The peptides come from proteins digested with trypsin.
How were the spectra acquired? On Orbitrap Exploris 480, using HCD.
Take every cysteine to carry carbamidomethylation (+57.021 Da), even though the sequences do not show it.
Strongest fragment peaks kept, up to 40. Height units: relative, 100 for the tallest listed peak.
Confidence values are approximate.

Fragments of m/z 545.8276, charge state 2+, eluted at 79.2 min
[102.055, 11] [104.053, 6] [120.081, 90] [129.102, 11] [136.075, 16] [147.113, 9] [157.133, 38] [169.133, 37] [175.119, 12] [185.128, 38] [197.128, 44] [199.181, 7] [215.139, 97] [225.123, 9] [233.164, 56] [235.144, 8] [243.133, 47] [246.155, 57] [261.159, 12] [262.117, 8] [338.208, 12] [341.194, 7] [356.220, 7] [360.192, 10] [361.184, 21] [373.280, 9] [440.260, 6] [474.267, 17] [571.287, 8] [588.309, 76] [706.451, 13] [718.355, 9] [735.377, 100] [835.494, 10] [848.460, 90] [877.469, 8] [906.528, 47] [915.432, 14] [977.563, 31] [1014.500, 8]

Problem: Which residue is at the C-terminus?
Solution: It is lysine (K).

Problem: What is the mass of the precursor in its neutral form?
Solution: 1089.641 Da = 2 × (m/z − 1.00728).

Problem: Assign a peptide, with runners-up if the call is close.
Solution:
1) IAAESFVLLK [99%]

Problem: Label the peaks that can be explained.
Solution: [(102.055, "E immonium"), (120.081, "F immonium"), (129.102, "y1-H2O"), (147.113, "y1"), (157.133, "a2"), (185.128, "b2"), (373.280, "y3"), (706.451, "y6"), (835.494, "y7"), (906.528, "y8"), (977.563, "y9")]
Probable second peptide in the scan: EILFNIDAR/2 at m/z 545.80, with y1 175.119, b2 243.133, y2 246.155, b3 356.220, y3 361.184, y4 474.267, y5 588.309, y6 735.377, y7 848.460